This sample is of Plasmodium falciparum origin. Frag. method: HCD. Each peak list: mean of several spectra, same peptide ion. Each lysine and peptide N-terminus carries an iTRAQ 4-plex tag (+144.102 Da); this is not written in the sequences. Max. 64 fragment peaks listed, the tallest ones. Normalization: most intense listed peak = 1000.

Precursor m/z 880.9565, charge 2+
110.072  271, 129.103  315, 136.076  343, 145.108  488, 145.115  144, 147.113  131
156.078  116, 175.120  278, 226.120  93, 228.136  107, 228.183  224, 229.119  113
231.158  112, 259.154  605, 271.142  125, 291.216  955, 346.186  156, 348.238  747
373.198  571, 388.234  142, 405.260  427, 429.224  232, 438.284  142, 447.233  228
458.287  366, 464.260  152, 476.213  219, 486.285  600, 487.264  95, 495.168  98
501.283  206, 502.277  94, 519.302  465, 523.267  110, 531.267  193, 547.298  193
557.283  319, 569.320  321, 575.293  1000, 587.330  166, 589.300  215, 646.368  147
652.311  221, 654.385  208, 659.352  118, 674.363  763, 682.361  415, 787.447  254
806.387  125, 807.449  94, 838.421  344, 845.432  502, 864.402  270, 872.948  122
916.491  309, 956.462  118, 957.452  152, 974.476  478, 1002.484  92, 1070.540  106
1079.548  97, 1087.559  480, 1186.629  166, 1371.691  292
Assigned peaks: y1 291.216, y2 405.260, y3 519.302, y4 682.361, y5 845.432, y6 974.476, y7 1087.559, y8 1186.629, b1 259.154, b2 346.186, b3 447.233, b4 575.293, b5 674.363, b6 787.447, b7 916.491, b8 1079.548, y2-NH3 388.234, y3-NH3 502.277, y6-H2O 956.462, y6-NH3 957.452, y7-NH3 1070.540, b3-H2O 429.224, b4-H2O 557.283, a1 231.158, a4 547.298, a5 646.368, internal QV 228.136, immonium Y 136.076, whole tag 145.108
Top hit: NSTQVIEYYNNK [secure, 99%]
PTMs: only the fixed ones | Molecular formula: C72[13C]6H121N19[15N]2O25 | Matched intensity: 56% | Backbone bonds with an ion: 11 of 11 | Order not shown by the fragments: none